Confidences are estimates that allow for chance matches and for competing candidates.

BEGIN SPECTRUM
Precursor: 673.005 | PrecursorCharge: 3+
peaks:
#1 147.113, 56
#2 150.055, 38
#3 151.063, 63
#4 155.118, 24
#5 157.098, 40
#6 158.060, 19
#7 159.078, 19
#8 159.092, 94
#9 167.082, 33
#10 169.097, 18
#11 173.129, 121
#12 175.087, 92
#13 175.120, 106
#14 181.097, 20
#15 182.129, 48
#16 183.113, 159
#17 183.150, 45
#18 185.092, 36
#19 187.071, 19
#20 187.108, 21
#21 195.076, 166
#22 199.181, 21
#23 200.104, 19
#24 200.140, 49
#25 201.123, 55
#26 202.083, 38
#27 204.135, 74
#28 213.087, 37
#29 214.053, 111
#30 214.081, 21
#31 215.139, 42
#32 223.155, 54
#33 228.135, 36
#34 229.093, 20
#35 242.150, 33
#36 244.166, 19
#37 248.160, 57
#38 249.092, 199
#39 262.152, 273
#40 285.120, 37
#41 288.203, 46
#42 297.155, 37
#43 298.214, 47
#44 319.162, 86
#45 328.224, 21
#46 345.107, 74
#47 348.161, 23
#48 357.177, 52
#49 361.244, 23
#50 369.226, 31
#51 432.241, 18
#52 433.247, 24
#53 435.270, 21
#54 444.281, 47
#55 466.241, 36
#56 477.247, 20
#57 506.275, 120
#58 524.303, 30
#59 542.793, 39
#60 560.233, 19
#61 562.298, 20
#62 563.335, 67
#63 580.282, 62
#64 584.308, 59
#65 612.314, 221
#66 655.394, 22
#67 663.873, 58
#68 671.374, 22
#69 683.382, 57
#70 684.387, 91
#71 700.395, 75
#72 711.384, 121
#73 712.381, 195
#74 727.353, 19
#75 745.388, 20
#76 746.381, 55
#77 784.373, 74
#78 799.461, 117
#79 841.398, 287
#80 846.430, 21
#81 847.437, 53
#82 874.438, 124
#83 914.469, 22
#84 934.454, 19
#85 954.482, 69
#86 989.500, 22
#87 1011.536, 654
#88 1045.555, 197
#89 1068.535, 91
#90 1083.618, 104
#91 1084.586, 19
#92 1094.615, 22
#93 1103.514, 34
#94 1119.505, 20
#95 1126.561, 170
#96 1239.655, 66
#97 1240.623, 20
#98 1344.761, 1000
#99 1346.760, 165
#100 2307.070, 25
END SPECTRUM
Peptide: TM(ox)VSGSAQLDPDVHQFLR
ID confidence: 90%
Modifications: oxidation on M2
Molecular formula: C86H137N25O29S
Share of listed intensity explained: 23%
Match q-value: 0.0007
From protein: AMP-dependent synthetase/ligase domain-containing protein (SMACR_02381, A0A8S8ZQL4)
Residues: 418-435
Species: Sordaria macrospora
Measured neutral mass: 2015.993 Da
Residues whose order the peaks leave open: T1-M2, S4-Q8
Peak identities:
ion	m/z
y_8	1011.536
b_2	249.092
y_9	1126.561
y_8(2+)	506.275
y_6	799.461
y_1	175.120
y_5	700.395
y_4	563.335
y_10	1239.655
internal QLD	357.177
y_2	288.203
b_2-64	185.092
b_11	1103.514
b_3	348.161
y_7	914.469
y_3	435.270

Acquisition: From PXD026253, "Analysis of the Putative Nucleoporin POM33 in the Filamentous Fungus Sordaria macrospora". The sample material stems from Sordaria macrospora. Sample details: material: mycelium; medium: biomalt maize medium (BMM), liquid; time: 3 days growth; extract: anti-TagRFP-T pulldown, in-gel tryptic digest. The enzyme used for digestion was trypsin. Run on Q Exactive HF. Peaks come from MaxQuant's processed lists, in which most multiply charged fragments are given as 1+.